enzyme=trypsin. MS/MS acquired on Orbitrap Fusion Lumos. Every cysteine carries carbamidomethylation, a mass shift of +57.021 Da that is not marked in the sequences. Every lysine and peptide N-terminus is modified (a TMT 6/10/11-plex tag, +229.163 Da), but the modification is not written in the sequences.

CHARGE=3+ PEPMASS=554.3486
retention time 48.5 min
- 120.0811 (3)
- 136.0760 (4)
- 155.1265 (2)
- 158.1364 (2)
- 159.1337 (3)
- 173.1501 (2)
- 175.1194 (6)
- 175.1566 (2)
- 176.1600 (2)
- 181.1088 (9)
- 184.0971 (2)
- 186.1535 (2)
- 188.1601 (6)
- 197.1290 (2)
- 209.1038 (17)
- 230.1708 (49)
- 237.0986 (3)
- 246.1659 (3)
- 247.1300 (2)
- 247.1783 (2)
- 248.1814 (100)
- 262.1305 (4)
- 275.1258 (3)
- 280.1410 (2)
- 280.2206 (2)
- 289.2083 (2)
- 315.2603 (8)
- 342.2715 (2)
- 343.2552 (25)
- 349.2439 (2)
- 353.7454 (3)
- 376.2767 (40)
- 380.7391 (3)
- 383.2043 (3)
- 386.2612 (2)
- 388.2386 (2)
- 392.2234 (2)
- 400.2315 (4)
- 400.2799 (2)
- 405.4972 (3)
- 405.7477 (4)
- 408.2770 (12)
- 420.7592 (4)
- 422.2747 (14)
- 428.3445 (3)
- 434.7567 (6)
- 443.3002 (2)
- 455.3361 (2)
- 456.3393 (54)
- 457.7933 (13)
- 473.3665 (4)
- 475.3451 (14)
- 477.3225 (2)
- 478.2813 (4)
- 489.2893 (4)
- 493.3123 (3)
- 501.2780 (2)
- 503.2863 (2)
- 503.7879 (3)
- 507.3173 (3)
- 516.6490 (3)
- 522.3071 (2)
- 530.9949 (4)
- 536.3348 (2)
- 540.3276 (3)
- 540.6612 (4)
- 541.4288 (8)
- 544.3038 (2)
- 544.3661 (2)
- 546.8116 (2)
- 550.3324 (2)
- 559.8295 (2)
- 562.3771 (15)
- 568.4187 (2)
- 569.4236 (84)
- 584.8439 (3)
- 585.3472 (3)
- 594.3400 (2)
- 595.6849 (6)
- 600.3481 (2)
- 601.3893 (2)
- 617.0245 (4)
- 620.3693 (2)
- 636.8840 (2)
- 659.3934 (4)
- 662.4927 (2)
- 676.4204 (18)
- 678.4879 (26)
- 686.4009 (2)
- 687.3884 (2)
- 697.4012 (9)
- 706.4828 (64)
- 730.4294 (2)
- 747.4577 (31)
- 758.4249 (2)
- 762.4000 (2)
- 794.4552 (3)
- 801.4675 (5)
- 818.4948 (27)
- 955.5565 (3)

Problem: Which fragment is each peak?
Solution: {"y1": 376.2767, "y2": 475.3451, "y3": 562.3771, "y4": 676.4204, "y5": 747.4577, "y6": 818.4948, "y7": 955.5565, "y7++": 478.2813, "y8++": 546.8116, "b1": 343.2552, "b2": 456.3393, "b3": 569.4236, "b4": 706.4828, "b4++": 353.7454, "b5++": 422.2747, "b6++": 457.7933, "b7++": 493.3123, "b8++": 550.3324, "y3-H2O": 544.3661, "y4-NH3": 659.3934, "y5-NH3": 730.4294, "y6-NH3": 801.4675, "b9-H2O++": 584.8439, "a1": 315.2603, "a2": 428.3445, "a3": 541.4288, "a4": 678.4879, "internal HA-CO": 181.1088, "internal HA": 209.1038, "internal HH-CO": 247.1300, "internal HH": 275.1258, "internal HAA": 280.1410, "cleaved tag": 230.1708, "b9-H2O++ M+1": 585.3472}

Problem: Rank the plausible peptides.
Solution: ILLHHAANSVK
Reliability: 99%

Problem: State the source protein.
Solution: Succinate-semialdehyde dehydrogenase, mitochondrial (Aldh5a1, Q8BWF0), residues 279 to 289.

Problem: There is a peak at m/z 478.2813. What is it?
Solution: You are looking at y7++ at m/z 478.2813, which corresponds to the last 7 residues (HAANSVK), charge 2+.